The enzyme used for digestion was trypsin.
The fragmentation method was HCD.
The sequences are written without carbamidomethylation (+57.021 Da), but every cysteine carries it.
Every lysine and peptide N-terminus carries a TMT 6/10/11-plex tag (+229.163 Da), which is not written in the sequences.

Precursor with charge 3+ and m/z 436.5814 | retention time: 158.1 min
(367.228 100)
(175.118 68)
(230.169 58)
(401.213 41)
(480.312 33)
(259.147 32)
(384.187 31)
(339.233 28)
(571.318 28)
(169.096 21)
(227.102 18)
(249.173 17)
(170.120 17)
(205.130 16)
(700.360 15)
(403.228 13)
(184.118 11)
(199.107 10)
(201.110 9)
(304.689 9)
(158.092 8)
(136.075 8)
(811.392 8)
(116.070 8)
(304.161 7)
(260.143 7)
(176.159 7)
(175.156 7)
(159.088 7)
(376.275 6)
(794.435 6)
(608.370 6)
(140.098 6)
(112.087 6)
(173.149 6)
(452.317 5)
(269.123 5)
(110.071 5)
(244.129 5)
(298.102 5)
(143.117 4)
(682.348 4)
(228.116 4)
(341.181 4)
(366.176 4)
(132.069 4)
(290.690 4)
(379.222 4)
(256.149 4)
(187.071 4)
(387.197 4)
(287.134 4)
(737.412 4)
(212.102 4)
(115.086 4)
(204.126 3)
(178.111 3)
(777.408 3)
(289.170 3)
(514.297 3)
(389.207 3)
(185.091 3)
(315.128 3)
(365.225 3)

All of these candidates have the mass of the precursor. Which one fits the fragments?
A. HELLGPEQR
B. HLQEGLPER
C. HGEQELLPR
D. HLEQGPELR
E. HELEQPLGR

Option B.

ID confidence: 99%
Peaks accounted for: b1 at 367.228, y1 at 175.118, intact tag at 230.169, y3 at 401.213, b2 at 480.312, y3-NH3 at 384.187, a1 at 339.233, y5 at 571.318, internal-PE at 227.102, y6 at 700.360, b1++ at 184.118, internal-PE-CO at 199.107, y3++ at 201.110, b3++ at 304.689, y1-NH3 at 158.092, y7-NH3 at 811.392, y2 at 304.161, b5 at 794.435, b3 at 608.370, R-NH3 immonium at 112.087, a2 at 452.317, H immonium at 110.071, y6-H2O at 682.348, internal-EG at 187.071, y2-NH3 at 287.134, b4 at 737.412, b5-NH3 at 777.408, y4 at 514.297, b5-NH3++ at 389.207, internal-QEG at 315.128